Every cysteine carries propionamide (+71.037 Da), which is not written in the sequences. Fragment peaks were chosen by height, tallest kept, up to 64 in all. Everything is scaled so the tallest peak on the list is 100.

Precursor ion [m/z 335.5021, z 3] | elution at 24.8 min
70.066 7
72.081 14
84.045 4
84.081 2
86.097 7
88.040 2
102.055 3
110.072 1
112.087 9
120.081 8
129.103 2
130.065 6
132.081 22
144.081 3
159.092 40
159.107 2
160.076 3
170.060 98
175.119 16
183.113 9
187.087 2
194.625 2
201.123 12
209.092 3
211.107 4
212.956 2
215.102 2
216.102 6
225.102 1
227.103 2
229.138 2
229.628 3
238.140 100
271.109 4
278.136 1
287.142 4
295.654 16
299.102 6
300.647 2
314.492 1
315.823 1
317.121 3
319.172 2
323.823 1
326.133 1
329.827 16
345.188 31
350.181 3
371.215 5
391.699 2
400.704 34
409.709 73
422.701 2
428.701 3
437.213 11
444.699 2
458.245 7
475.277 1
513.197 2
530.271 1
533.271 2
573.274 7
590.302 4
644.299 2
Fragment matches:
175.12	y1 +R
194.63	y3^2+ +GR
475.28	y4 +S
238.14	y4^2+
590.30	y5 +D
295.65	y5^2+
345.19	y6^2+ +V
409.71	y7^2+ +E
371.22	y3-NH3
458.25	y4-NH3
229.14	y4-H2O^2+
229.63	y4-NH3^2+
573.27	y5-NH3
287.14	y5-NH3^2+
400.70	y7-H2O^2+
329.83	p-NH3^3+
215.10	VD internal
72.08	imm. V
84.05	imm. E-H2O
88.04	imm. D
102.06	imm. E
112.09	imm. R-NH3
159.09	imm. W
Best hit: WEVDSGRR (0.99)
Monoisotopic mass: 1003.4835 Da
Mass error: +0.9 ppm
Matched intensity: 61%
Bonds covered: 6 of 7
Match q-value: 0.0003
From protein: Medium-chain specific acyl-CoA dehydrogenase, mitochondrial (ACADM, Q3SZB4)
Cleavage: one end was not made by the enzyme
Residues the ladder does not order: G6-R7

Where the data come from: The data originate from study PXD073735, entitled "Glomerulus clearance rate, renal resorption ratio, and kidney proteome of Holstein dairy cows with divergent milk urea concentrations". Species: Bos taurus. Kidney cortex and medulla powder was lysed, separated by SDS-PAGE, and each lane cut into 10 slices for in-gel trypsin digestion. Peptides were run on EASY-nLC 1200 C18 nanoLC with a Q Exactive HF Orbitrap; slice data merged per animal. Sample details: strain: German Holstein; material: kidney cortex and medulla; medium: total mixed ration, 15% crude protein. Proteolytic enzyme: trypsin. Measurements were performed with Q Exactive HF as the instrument.